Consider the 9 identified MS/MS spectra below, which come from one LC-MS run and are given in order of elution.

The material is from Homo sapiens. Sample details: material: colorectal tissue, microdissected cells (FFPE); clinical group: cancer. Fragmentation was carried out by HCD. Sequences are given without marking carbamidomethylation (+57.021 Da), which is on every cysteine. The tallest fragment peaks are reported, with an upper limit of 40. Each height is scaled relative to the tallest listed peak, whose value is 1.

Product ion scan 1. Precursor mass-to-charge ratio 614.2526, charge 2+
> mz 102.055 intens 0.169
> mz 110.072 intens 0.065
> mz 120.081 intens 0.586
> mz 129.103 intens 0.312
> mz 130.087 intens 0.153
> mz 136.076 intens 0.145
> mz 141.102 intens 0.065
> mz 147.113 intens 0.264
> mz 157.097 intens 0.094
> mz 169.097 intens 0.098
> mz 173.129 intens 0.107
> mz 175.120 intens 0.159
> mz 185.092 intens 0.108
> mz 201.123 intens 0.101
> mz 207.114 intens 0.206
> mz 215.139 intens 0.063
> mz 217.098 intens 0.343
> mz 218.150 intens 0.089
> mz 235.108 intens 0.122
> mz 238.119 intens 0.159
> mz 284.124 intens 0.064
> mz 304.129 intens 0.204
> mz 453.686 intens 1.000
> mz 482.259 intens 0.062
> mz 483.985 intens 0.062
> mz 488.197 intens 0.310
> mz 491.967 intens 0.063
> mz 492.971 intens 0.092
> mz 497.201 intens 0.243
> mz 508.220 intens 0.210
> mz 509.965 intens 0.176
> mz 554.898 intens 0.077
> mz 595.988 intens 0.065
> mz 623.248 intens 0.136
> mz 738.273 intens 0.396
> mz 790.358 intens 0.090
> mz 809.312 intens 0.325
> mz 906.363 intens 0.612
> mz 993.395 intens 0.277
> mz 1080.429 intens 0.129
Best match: FSSPADDSMDR 0.99
Mass error: +2.7 ppm | Source protein: Hsp70-binding protein 1 (HSPBP1, Q9NZL4) | Taxon: Homo sapiens | Order not fixed by the main ion series: S8-D10
What each peak is: 120.081 is immonium F; 141.102 is PA-CO internal; 157.097 is SP-CO internal; 169.097 is PA internal; 175.120 is y1; 185.092 is SP internal; 207.114 is a2; 217.098 is b2-H2O; 235.108 is b2; 284.124 is PAD internal; 304.129 is b3-H2O; 453.686 is y8++; 488.197 is y9-H2O++; 497.201 is y9++; 508.220 is y4; 623.248 is y5; 738.273 is y6; 809.312 is y7; 906.363 is y8; 993.395 is y9; 1080.429 is y10

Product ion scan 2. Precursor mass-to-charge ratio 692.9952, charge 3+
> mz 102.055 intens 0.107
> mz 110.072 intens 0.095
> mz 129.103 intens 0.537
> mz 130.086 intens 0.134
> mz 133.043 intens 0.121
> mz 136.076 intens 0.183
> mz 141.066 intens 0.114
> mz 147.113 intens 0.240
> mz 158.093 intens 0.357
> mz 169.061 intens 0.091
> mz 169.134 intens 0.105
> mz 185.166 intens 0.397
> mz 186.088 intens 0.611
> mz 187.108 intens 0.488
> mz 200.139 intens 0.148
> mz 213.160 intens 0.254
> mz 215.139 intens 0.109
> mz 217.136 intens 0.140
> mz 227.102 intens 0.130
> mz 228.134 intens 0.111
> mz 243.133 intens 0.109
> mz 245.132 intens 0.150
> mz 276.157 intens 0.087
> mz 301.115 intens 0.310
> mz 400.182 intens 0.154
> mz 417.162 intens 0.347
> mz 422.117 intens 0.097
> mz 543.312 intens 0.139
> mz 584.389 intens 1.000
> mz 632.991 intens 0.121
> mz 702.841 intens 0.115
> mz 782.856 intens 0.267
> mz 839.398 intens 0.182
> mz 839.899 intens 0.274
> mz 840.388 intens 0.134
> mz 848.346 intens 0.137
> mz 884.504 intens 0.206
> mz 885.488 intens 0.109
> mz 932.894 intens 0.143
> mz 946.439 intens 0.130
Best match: NADVICCTCVGAGDPRLAK 0.90
Mass error: +4.2 ppm | Source protein: Regulator of nonsense transcripts 1 (UPF1, Q92900) | Taxon: Homo sapiens | Order not fixed by the main ion series: N1-A2, C7-V10, G11-D14, P15-A18
What each peak is: 129.103 is y1-H2O; 130.086 is y1-NH3; 133.043 is immonium C(cam); 147.113 is y1; 158.093 is a2; 169.061 is b2-NH3; 185.166 is VI-CO internal; 186.088 is b2; 200.139 is y2-H2O; 213.160 is VI internal; 228.134 is VGA internal; 301.115 is b3; 400.182 is b4; 422.117 is CCT internal; 584.389 is y5; 702.841 is y13++; 782.856 is y14++; 839.398 is y15++; 839.899 is y15++ 13C; 884.504 is y9; 946.439 is y17++

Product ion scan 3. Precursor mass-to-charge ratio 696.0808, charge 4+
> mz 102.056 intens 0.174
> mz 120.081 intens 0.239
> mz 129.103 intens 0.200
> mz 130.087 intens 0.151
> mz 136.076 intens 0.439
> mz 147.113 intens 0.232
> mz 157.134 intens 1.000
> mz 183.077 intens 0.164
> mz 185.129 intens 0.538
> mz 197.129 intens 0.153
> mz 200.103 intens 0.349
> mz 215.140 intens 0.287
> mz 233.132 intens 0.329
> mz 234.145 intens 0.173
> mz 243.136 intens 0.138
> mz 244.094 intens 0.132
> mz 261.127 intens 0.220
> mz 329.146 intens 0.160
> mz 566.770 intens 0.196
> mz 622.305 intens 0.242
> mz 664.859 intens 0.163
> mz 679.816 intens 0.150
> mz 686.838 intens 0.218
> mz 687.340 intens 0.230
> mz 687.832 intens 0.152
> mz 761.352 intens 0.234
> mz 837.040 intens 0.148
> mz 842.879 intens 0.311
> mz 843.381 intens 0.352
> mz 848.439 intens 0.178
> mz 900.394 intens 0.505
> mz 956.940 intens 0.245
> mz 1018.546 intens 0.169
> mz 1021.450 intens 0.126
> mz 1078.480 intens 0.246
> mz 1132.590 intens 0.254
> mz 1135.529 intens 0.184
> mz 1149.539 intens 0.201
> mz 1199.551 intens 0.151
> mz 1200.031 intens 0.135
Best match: AIAQELNELDYYDSHNVNTRCQK 0.99
Mass error: +4.2 ppm | Source protein: Alpha-actinin-4 (ACTN4, O43707) | Taxon: Homo sapiens | Order not fixed by the main ion series: A1-I2, A3-Q4, E5-L6, S14-Q22
What each peak is: 102.056 is immonium E; 129.103 is y1-H2O; 130.087 is y1-NH3; 136.076 is immonium Y; 147.113 is y1; 157.134 is a2; 185.129 is b2; 200.103 is AQ internal; 215.140 is EL-CO internal; 243.136 is EL internal; 244.094 is NE internal; 329.146 is AQE internal; 622.305 is y10++; 679.816 is y11++; 761.352 is y12++; 842.879 is y13++; 843.381 is y13++ 13C; 900.394 is y14++; 956.940 is y15++; 1021.450 is y16++; 1078.480 is y17++; 1199.551 is y19++

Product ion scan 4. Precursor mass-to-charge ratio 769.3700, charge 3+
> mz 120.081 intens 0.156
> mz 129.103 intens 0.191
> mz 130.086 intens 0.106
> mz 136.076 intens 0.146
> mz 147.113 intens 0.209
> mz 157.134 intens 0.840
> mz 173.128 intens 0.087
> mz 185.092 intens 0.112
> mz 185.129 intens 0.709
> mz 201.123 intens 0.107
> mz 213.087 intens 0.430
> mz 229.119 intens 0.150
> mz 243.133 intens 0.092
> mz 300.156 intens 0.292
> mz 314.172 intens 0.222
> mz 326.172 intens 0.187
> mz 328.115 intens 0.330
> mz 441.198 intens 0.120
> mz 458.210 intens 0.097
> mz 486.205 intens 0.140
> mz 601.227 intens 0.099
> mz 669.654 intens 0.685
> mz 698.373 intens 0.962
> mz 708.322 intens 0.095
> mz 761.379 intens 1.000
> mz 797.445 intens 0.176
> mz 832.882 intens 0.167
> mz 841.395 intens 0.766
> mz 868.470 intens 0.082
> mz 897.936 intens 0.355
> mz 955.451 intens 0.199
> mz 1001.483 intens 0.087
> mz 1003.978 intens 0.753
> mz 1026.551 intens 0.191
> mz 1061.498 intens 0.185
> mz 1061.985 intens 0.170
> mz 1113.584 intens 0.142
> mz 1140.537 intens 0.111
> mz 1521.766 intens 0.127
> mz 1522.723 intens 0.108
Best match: ALDPDICPNGICENLRGTYK 0.90
Mass error: +2.2 ppm | Source protein: Fibrillin-1 (FBN1, P35555) | Taxon: Homo sapiens | Order not fixed by the main ion series: A1-L2, P8-Y19
What each peak is: 129.103 is y1-H2O; 130.086 is y1-NH3; 136.076 is immonium Y; 147.113 is y1; 157.134 is a2; 185.092 is DP-CO internal; 185.129 is b2; 201.123 is LD-CO internal; 213.087 is DP internal; 229.119 is LD internal; 300.156 is b3; 326.172 is LDP internal; 328.115 is DPD internal; 441.198 is LDPD internal; 486.205 is PDIC internal; 669.654 is y17+++; 761.379 is y13++; 832.882 is y14-NH3++; 841.395 is y14++; 897.936 is y15++; 955.451 is y16++; 1003.978 is y17++; 1061.498 is y18++

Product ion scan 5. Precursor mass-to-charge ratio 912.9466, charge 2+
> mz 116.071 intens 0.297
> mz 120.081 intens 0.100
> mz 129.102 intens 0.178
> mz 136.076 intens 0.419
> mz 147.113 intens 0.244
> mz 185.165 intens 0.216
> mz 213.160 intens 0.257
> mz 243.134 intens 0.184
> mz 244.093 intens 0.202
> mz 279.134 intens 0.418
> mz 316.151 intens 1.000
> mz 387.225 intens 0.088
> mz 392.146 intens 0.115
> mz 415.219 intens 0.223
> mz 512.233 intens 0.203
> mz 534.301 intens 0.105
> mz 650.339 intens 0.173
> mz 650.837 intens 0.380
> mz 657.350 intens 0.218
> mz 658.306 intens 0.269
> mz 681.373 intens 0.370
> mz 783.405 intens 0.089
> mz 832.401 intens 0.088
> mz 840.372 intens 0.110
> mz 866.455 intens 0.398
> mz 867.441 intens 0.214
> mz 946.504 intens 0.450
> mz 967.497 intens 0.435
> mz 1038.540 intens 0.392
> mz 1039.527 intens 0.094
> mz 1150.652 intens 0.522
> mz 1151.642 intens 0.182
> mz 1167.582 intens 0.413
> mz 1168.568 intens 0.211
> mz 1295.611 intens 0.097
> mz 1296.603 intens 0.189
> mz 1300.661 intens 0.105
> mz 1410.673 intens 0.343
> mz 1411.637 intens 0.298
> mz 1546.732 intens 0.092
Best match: SDLVNEEATGQFRVYP 0.99
Mass error: +5.3 ppm | Source protein: Cell adhesion molecule CEACAM5 (CEACAM5, P06731) | Taxon: Homo sapiens | Order not fixed by the main ion series: S1-L3, N5-E6, G10-Q11, R13-V14
What each peak is: 116.071 is y1; 120.081 is immonium F; 136.076 is immonium Y; 185.165 is LV-CO internal; 213.160 is LV internal; 244.093 is NE internal; 279.134 is y2; 316.151 is b3; 387.225 is a4; 415.219 is b4; 512.233 is b5-NH3; 534.301 is y4; 658.306 is b6; 681.373 is y5; 840.372 is b8-H2O; 866.455 is y7; 967.497 is y8; 1038.540 is y9; 1167.582 is y10; 1410.673 is y12

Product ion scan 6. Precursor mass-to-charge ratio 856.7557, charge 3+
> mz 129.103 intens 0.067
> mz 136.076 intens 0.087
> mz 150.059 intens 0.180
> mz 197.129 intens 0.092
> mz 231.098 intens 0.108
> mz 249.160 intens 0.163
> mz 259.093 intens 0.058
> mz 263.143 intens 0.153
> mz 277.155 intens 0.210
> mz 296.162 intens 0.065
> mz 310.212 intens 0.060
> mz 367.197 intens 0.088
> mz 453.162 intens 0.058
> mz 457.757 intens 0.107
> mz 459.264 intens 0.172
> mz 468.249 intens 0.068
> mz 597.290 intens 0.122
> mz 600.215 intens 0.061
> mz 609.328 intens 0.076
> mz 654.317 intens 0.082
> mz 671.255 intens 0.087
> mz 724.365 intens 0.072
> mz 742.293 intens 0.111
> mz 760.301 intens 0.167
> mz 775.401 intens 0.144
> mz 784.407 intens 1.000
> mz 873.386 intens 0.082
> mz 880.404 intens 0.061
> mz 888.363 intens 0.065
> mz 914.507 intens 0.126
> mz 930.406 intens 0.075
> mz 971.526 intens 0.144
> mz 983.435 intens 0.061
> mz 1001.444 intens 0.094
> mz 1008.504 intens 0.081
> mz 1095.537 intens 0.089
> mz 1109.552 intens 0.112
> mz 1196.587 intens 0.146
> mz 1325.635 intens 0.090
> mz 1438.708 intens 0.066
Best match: EEETEAAIGAPPTATEGPETKPVLM 0.90
Mass error: +5.4 ppm | Source protein: Transcription intermediary factor 1-beta (TRIM28, Q13263) | Taxon: Homo sapiens | Order not fixed by the main ion series: E3-A7, P11-E16, P18-K21, P22-V23
What each peak is: 150.059 is y1; 197.129 is PV internal; 231.098 is a2; 259.093 is b2; 263.143 is y2; 296.162 is PPT internal; 310.212 is PVL internal; 367.197 is APPT internal; 457.757 is y8++; 459.264 is y4; 468.249 is PPTAT internal; 597.290 is PPTATE internal; 600.215 is b5-H2O; 671.255 is b6-H2O; 742.293 is b7-H2O; 760.301 is b7; 775.401 is y15-H2O++; 784.407 is y15++; 873.386 is b8; 914.507 is y8; 930.406 is b9; 971.526 is y9; 983.435 is b10-H2O; 1001.444 is b10

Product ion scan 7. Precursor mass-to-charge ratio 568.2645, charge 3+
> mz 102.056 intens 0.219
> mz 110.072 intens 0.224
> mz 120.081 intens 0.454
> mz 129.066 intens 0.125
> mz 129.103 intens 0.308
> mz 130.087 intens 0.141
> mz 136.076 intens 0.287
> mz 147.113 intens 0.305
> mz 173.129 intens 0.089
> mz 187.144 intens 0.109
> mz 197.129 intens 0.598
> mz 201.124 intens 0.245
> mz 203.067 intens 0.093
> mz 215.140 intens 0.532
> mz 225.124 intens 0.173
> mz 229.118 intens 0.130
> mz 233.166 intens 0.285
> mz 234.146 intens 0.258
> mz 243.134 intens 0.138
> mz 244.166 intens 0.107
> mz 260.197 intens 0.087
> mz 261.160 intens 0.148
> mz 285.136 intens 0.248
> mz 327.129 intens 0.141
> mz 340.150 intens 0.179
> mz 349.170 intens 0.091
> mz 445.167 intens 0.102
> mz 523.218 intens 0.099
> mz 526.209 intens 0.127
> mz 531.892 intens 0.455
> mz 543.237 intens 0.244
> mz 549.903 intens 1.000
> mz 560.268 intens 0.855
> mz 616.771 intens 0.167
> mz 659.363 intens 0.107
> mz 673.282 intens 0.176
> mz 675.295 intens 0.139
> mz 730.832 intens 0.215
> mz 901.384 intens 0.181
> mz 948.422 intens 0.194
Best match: EIDLFHCIDPNDSK 0.99
Mass error: +2.8 ppm | Source protein: Prostaglandin E synthase 3 (PTGES3, Q15185) | Taxon: Homo sapiens | Order not fixed by the main ion series: E1-I2, D3-L4, C7-I8, P10-N11
What each peak is: 102.056 is a1; 110.072 is immonium H; 120.081 is immonium F; 129.103 is y1-H2O; 130.087 is y1-NH3; 147.113 is y1; 201.124 is ID-CO internal; 203.067 is DS internal; 215.140 is a2; 225.124 is b2-H2O; 229.118 is ID internal; 233.166 is LF-CO internal; 234.146 is y2; 243.134 is b2; 261.160 is LF internal; 285.136 is FH internal; 327.129 is DPN internal; 340.150 is b3-H2O; 349.170 is y3; 445.167 is FHC internal; 526.209 is HCID internal; 543.237 is y9++; 560.268 is y5; 616.771 is y10++; 675.295 is y6; 730.832 is y12++; 948.422 is y8

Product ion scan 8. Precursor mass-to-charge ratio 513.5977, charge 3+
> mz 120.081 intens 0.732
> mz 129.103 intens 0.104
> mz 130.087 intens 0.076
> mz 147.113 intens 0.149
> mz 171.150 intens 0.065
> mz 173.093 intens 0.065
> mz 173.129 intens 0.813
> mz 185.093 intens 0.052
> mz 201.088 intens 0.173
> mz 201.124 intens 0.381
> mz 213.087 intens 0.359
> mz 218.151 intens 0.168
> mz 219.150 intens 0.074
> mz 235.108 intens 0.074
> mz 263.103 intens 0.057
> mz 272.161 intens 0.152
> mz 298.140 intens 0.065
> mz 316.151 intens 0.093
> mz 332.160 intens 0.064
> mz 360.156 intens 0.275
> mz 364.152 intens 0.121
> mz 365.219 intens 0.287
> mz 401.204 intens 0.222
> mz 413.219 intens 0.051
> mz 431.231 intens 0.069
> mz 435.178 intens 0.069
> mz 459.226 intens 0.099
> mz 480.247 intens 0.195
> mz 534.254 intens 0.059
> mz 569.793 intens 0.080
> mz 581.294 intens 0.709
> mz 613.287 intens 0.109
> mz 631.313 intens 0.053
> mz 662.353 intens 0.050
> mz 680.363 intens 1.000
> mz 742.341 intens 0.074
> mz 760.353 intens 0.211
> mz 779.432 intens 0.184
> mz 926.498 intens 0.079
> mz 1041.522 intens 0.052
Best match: SLAEPDFVVTDFAK 0.99
Mass error: +3.1 ppm | Source protein: Ubiquitin-like modifier-activating enzyme 1 (UBA1, P22314) | Taxon: Homo sapiens | Order not fixed by the main ion series: S1-L2
What each peak is: 120.081 is immonium F; 129.103 is y1-H2O; 130.087 is y1-NH3; 147.113 is y1; 173.093 is AE-CO internal; 173.129 is a2; 185.093 is PD-CO internal; 201.088 is AE internal; 201.124 is b2; 213.087 is PD internal; 218.151 is y2; 235.108 is DF-CO internal; 263.103 is DF internal; 272.161 is b3; 298.140 is AEP internal; 316.151 is VTD internal; 360.156 is PDF internal; 364.152 is TDF internal; 365.219 is y3; 401.204 is b4; 459.226 is PDFV internal; 480.247 is y4; 569.793 is y10++; 581.294 is y5; 613.287 is b6; 662.353 is y6-H2O; 680.363 is y6; 742.341 is b7-H2O; 760.353 is b7; 779.432 is y7; 926.498 is y8; 1041.522 is y9

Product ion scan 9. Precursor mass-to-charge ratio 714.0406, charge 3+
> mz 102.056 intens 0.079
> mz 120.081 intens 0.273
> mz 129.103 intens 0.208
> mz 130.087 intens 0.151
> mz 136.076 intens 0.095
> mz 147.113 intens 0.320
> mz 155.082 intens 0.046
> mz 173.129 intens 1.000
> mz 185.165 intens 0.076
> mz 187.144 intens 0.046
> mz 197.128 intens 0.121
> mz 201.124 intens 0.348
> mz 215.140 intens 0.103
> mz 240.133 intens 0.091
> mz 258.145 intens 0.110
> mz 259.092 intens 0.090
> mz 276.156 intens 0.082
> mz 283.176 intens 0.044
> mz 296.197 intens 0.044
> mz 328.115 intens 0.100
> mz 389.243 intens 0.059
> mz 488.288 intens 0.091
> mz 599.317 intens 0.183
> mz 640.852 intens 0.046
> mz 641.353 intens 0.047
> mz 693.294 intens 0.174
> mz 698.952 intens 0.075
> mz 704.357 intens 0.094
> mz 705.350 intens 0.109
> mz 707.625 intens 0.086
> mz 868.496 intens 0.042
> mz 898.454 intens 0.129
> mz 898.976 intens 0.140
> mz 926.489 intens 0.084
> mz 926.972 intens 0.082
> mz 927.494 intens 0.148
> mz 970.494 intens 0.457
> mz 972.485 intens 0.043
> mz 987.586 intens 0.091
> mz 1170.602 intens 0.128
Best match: SISGPGVDKEPFNLFYIEK 0.90
Mass error: +5.2 ppm | Source protein: Desmocollin-1 (DSC1, Q08554) | Taxon: Homo sapiens | Order not fixed by the main ion series: S1-I2, P5-E10, P11-F12, N13-Y16
What each peak is: 102.056 is immonium E; 120.081 is immonium F; 129.103 is y1-H2O; 130.087 is y1-NH3; 136.076 is immonium Y; 147.113 is y1; 155.082 is GP internal; 173.129 is a2; 201.124 is b2; 258.145 is y2-H2O; 276.156 is y2; 389.243 is y3; 898.454 is y15++; 926.489 is y7; 926.972 is y16++; 970.494 is b10; 1170.602 is y9